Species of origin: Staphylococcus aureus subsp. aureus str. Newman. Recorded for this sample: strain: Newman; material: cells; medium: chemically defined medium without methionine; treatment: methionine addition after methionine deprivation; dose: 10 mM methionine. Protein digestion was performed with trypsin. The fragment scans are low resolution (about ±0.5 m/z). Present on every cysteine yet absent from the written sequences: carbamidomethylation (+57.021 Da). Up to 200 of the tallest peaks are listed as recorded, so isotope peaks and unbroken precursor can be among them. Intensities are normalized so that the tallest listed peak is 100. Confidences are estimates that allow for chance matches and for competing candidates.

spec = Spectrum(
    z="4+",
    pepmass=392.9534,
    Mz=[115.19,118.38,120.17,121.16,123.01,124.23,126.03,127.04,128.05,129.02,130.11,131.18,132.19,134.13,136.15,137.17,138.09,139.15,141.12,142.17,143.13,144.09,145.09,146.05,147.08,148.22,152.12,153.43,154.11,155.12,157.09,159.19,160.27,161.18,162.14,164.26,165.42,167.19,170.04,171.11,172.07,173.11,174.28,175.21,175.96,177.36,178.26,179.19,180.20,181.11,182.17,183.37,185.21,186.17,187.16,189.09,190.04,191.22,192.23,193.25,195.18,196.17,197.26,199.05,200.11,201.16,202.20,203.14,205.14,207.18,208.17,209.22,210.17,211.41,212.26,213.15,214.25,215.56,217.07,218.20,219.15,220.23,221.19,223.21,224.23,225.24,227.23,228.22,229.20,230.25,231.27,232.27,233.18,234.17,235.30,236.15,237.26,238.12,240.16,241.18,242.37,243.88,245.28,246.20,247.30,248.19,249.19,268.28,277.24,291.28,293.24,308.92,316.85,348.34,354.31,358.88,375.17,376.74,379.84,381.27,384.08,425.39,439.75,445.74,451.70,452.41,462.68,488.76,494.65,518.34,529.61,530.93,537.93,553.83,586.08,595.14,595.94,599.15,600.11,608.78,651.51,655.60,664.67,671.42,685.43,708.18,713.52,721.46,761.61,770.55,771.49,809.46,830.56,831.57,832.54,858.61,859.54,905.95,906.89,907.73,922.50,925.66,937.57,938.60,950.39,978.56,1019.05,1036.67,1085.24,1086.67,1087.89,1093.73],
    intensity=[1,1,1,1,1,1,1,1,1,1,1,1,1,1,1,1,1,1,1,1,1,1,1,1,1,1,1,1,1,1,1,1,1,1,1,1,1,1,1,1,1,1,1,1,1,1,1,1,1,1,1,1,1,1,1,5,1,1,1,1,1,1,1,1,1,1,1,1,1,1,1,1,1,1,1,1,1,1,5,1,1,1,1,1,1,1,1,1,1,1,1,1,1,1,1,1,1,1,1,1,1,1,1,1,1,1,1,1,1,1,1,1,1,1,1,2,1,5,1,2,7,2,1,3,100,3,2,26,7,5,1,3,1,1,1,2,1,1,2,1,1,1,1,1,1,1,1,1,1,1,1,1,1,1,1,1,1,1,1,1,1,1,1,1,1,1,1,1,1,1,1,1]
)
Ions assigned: 462.68 -> y7 2+ | 530.93 -> y8 2+ | 451.70 -> y10 3+ | 494.65 -> y11 3+ | 217.07 -> b2 | 488.76 -> y11-H2O 3+ | 189.09 -> a2
ID: SEYEK(+8.01)YEHNILK(+8.01)
Assignment confidence: confident, 99%
Lower-ranked matches: none close
Modifications: a heavy SILAC label on K5 and a heavy SILAC label on K12 | Molecular formula: C58[13C]12H105N13[15N]4O23 | Calculated monoisotopic mass: 1567.7853 Da | Precursor error: -0.5 ppm | Matched intensity: 69% | Bond coverage: 4 of 11 | Protein: D-alanine--D-alanine ligase (ddl, A6QIS7) | Organism: Staphylococcus aureus | Order taken from the database: Y3-E4, Y6-K12